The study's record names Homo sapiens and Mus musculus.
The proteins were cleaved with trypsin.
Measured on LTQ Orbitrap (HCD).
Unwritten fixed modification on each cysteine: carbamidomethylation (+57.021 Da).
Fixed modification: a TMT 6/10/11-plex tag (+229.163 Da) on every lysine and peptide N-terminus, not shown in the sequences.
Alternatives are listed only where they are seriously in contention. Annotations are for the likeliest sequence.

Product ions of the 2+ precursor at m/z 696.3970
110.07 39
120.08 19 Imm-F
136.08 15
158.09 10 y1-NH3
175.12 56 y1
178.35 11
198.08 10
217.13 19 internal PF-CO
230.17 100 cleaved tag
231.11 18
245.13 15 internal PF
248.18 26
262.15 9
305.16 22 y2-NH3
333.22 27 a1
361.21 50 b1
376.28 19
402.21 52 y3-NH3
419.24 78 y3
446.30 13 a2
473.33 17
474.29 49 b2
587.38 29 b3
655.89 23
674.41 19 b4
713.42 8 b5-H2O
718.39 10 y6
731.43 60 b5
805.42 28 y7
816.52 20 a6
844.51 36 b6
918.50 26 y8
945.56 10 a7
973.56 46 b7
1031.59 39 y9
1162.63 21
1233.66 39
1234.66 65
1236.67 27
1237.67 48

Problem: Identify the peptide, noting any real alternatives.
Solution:
1. MLLSGLEPFR (confident)

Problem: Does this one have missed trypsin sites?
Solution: It has none.

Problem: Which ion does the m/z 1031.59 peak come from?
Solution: The ion y9 accounts for m/z 1031.59: the last 9 residues (LLSGLEPFR), charge 1+.